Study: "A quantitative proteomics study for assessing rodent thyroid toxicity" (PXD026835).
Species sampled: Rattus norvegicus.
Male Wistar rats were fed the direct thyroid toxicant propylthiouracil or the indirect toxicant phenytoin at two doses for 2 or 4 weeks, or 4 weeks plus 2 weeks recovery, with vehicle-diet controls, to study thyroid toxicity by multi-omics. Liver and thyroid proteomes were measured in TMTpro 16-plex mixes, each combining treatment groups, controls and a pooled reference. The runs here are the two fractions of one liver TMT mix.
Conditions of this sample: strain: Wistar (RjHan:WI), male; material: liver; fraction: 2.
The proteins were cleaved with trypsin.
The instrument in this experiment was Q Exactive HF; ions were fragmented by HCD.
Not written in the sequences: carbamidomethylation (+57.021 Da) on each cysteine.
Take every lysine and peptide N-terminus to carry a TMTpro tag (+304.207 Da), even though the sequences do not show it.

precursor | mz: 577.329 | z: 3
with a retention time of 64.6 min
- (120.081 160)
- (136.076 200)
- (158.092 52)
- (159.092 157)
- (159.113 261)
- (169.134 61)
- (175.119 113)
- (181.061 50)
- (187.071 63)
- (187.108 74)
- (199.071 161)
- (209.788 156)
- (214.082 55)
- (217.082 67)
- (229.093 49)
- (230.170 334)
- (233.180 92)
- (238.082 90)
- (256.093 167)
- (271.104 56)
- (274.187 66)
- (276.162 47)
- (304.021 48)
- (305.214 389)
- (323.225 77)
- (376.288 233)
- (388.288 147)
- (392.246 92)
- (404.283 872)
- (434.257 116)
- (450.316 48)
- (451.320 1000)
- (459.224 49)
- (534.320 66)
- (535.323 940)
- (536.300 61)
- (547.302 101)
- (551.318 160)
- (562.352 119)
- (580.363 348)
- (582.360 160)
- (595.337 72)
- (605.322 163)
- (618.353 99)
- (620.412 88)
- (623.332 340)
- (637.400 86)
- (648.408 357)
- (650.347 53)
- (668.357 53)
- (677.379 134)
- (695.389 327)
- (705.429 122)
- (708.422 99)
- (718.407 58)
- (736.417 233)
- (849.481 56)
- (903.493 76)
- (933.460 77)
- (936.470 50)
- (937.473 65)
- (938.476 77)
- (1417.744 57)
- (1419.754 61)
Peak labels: 451.32 (y1) | 582.36 (y2) | 392.25 (b1) | 536.30 (b3) | 623.33 (b4) | 736.42 (b5) | 605.32 (b4-H2O) | 718.41 (b5-H2O) | 595.34 (a4) | 708.42 (a5) | 305.21 (cleaved tag)
Peptide: SSGSLLNNAMK, probability 99%
Mods: only the fixed ones
Formula: C61[13C]14H130N16[15N]4O23S
Intensity explained: 26%
Backbone bonds with an ion: 6 of 10
Order not fixed by the main ion series: S2-G3, L6-A9